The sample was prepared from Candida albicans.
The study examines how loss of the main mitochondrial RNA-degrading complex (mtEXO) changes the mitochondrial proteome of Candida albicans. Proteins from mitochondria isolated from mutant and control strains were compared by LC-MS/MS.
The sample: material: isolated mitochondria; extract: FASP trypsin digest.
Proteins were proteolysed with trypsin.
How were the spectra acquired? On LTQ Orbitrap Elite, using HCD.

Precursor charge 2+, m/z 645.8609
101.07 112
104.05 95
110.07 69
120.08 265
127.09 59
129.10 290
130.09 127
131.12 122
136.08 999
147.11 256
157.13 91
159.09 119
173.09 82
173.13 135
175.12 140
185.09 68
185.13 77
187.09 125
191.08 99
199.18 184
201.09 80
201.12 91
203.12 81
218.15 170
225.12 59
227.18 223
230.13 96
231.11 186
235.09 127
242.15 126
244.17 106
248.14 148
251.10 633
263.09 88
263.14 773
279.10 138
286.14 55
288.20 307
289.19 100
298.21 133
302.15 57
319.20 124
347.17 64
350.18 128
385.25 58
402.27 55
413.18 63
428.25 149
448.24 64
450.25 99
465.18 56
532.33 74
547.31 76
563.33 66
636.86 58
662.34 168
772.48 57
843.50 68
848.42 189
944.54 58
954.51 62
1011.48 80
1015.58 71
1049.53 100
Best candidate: QFATAEQLLAAK (secure)
Mods: none
Chemical formula: C58H95N15O18
Share of listed intensity explained: 21%
Bonds covered: 7 of 11
From protein: SURF1-like protein (SHY1, Q5APC5)
Residues whose order the peaks leave open: Q1-F2, A5-L8
Peak identities:
mz,ion
147.11,y1 +K
218.15,y2 +A
289.19,y3 +A
402.27,y4 +L
843.50,y8
944.54,y9 +T
1015.58,y10 +A
347.17,b3 +QFA
129.10,y1-H2O
130.09,y1-NH3
201.12,y2-NH3
385.25,y4-NH3
101.07,a1
248.14,a2
636.86,p-H2O++
120.08,F immonium
Further peaks fit a co-eluting peptide: DYYWDVETAK [z=2] - b2 279.10, y3 319.20, y4 448.24, y5 547.31, y6 662.34, y7 848.42, y8 1011.48